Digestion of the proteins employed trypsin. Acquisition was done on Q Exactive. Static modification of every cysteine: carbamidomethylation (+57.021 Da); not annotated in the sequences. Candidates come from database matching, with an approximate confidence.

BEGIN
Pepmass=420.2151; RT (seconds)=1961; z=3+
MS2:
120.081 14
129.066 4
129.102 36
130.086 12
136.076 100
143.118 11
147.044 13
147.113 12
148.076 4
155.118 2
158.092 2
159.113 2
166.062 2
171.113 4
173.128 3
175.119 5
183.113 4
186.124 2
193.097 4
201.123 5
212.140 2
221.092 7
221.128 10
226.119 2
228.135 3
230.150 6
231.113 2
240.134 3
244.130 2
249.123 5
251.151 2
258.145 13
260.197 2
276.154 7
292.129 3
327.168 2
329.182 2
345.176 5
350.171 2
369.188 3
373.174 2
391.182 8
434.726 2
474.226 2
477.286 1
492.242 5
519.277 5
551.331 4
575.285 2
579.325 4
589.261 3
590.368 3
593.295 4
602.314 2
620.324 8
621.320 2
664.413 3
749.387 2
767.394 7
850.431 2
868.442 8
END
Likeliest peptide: YGAVTFTKN(deam)EK
P(correct): 99%
Formula: C57H87N13O19
Intensity explained: 80%
Cleavages seen: 8 of 10
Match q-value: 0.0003
Precursor neutral mass: 1257.623 Da
Order not shown by the fragments: Y1-G2, V4-T5
Fragment ions:
- 136.076: Y immonium
- 129.102: y1-H2O
- 120.081: F immonium
- 258.145: y2-H2O
- 130.086: y1-NH3
- 147.113: y1
- 143.118: internal-AV-CO
- 221.128: internal-TF-CO
- 391.182: y3
- 620.324: y5
- 276.154: y2
- 767.394: y6
- 221.092: b2
- 230.150: internal-TK
- 201.123: internal-VT
- 249.123: internal-TF
- 519.277: y4
- 492.242: b5
- 345.176: internal-TKN(deam)
- 183.113: internal-VT-H2O
- 171.113: internal-AV
- 129.066: internal-GA
- 193.097: a2
- 228.135: internal-GAV
- 292.129: b3
- 173.128: internal-VT-CO
- 212.140: internal-TK-H2O
- 244.130: internal-KN(deam)
- 329.182: internal-GAVT
- 327.168: internal-TKN(deam)-H2O
- 373.174: y3-H2O
- 231.113: internal-TF-H2O
- 434.726: b8^2+
- 749.387: y6-H2O
- 350.171: internal-TFT
- 602.314: y5-H2O